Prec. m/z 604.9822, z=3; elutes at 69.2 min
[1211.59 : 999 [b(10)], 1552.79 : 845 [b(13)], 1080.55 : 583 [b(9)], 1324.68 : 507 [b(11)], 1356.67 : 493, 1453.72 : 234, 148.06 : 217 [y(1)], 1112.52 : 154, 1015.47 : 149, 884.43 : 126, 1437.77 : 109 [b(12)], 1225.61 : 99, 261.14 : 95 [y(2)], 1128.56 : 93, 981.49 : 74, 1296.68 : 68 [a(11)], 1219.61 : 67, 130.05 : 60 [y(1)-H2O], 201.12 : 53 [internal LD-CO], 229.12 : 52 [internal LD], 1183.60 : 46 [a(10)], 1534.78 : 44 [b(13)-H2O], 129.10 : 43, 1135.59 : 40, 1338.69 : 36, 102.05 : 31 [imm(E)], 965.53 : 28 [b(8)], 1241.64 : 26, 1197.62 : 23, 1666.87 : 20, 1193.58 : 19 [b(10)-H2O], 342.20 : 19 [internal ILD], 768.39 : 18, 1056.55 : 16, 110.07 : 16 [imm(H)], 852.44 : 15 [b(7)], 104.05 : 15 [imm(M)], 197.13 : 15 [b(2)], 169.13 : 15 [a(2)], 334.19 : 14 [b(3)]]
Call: VPHYRQALDMILDLE
Confidence in the match: firm, 99%
Monoisotopic mass: 1811.9240 Da | Error: +0.4 ppm | Backbone bonds with an ion: 10 of 14 | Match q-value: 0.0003 | Precursor neutral mass: 1811.925 Da

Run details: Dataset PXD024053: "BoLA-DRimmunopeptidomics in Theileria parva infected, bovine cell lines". The analysed material came from Bos taurus. Measurement was carried out with no protease digestion.